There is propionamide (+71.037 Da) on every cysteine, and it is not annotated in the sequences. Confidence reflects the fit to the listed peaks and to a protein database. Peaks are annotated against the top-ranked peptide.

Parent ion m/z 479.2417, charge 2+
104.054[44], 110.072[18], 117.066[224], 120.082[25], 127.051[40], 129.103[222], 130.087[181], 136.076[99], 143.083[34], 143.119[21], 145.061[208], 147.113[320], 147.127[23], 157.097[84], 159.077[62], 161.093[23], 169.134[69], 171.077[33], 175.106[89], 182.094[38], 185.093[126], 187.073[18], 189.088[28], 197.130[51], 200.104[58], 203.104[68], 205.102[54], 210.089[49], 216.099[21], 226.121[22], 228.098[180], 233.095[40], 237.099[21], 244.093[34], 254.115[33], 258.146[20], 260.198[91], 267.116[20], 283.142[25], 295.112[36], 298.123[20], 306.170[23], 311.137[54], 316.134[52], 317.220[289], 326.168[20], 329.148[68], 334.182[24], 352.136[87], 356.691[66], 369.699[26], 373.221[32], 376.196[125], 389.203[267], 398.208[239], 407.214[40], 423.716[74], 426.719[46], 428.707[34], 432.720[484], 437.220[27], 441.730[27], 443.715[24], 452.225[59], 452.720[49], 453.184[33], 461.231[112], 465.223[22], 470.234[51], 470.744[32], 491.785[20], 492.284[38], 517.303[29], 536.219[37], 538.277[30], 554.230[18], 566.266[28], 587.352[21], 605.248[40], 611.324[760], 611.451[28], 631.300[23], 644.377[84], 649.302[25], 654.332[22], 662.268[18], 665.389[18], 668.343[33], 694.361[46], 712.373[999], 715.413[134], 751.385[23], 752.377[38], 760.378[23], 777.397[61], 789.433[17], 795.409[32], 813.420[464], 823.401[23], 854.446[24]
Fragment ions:
147.113	y1 +K
260.198	y2 +L
317.220	y3 +G
611.324	y5 +MY
306.170	y5++
712.373	y6 +T
356.691	y6++
813.420	y7 +T
407.214	y7++
145.061	b2 +GS
129.103	y1-H2O
130.087	y1-NH3
694.361	y6-H2O
795.409	y7-H2O
398.208	y7-H2O++
441.730	y8-H2O++
127.051	b2-H2O
228.098	b3-H2O
329.148	b4-H2O
117.066	a2
470.234	p-H2O++
161.093	int ST-CO
171.077	int ST-H2O
185.093	int TT-H2O
189.088	int ST
203.104	int TT
205.102	int TM-CO
233.095	int TM
267.116	int MY-CO
295.112	int MY
352.136	int MYG
453.184	int TMYG
104.054	imm M
136.076	imm Y
Putative peptide: GSTTMYGLK (99%)
Formula: C41H68N10O14S | Theoretical neutral mass: 956.4637 Da | Precursor mass error: +5.4 ppm | Intensity explained: 62% | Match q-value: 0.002 | Termini: one end was not made by the enzyme

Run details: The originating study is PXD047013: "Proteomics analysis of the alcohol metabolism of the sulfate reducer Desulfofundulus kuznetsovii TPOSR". Sample organism: Desulfofundulus sp. TPOSR. Conditions of this sample: strain: TPOSR (DSM 110707); genome: GCF_011393055.1; material: cells; treatment: lactate (20 mM) as electron donor; time: mid-exponential phase. Proteins were subjected to digestion with trypsin. Precursors were fragmented using HCD; instrument: Orbitrap Exploris 480.